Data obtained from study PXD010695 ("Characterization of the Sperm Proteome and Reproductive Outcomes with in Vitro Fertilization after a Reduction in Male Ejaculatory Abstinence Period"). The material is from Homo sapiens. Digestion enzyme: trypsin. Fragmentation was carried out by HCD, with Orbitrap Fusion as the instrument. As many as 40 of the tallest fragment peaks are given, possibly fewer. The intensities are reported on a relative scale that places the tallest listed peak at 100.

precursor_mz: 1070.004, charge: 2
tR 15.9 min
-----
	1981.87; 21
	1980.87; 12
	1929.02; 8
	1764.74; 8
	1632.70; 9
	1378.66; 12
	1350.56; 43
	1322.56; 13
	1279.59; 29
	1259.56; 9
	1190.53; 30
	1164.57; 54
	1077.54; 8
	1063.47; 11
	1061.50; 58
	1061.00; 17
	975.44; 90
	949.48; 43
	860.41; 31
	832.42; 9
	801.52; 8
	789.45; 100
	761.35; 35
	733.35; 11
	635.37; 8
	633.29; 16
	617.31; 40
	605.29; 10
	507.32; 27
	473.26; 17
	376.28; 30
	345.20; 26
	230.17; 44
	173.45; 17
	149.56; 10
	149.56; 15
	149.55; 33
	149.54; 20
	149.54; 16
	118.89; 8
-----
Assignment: (+229.16)-DQC(+57.02)QVDSQC(+57.02)PGQMK(+229.16)
Confidence: 99%
Elemental formula: C80[13C]8H145N23[15N]2O30S3
Monoisotopic mass: 2137.9960 Da
Matched intensity: 77%
Backbone bonds with an ion: 12 of 13
Species: Homo sapiens
Neutral mass: 2137.993 Da
Identified fragments: 230.17 tag ion | 345.20 b1+ | 376.28 y1+ | 473.26 b2+ | 507.32 y2+ | 605.29 a3+ | 633.29 b3+ | 635.37 y3+ | 733.35 a4+ | 761.35 b4+ | 789.45 y5+ | 832.42 a5+ | 860.41 b5+ | 949.48 y6+ | 975.44 b6+ | 1061.00 prec-H2O++ | 1061.50 prec-NH3++ | 1077.54 y7+ | 1164.57 y8+ | 1190.53 b8+ | 1279.59 y9+ | 1322.56 a9+ | 1350.56 b9+ | 1378.66 y10+ | 1632.70 b12+